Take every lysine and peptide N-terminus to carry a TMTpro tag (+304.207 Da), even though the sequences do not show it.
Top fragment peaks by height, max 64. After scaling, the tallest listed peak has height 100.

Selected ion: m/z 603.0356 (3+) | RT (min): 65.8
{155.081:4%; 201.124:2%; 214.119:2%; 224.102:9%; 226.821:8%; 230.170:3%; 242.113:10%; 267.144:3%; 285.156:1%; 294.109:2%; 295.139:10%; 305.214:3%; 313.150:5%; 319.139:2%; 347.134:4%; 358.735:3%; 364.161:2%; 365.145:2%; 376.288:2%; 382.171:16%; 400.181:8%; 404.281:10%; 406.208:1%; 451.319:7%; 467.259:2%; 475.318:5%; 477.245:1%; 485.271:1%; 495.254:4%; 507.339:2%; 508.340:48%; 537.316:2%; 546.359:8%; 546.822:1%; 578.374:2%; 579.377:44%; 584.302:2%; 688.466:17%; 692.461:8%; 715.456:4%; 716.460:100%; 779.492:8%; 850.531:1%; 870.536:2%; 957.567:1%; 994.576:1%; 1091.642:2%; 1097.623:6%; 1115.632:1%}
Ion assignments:
- 451.319: y1
- 508.340: y2
- 579.377: y3
- 692.461: y4
- 779.492: y5
- 850.531: y6
- 994.576: y8
- 1091.642: y9
- 404.281: b1
- 475.318: b2
- 546.359: b3
- 716.460: b5
- 870.536: b7
- 957.567: b8
- 1115.632: b10
- 537.316: y9-H2O²⁺
- 1097.623: b10-H2O
- 376.288: a1
- 688.466: a5
- 155.081: internal PG
- 201.124: internal SL
- 224.102: internal PGS-H2O
- 242.113: internal PGS
- 313.150: internal PGSA
- 400.181: internal PGSAS
- 305.214: intact tag
Proposed sequence: VAAGIPGSASLAGK
Chance of being right: 0.99
Modified residues: only the fixed ones
Monoisotopic mass: 1806.0860 Da
Precursor mass error: -0.6 ppm
Intensity explained: 80%
Backbone bonds with an ion: 12 of 13
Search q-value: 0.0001
Protein match: ADP-heptose:LPS heptosyltransferase II (rfaF, Q6MMW9)
Order taken from the database: G4-I5

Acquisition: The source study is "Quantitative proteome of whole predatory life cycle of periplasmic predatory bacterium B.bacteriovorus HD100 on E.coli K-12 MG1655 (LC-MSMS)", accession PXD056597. The sample material stems from Bdellovibrio bacteriovorus HD100. Conditions of this sample: strain: HD100 and K-12 MG1655; material: cell pellet; genotype: wild type; medium: Ca/HEPES buffer. Digestion: trypsin. The spectra were recorded on Orbitrap Fusion Lumos.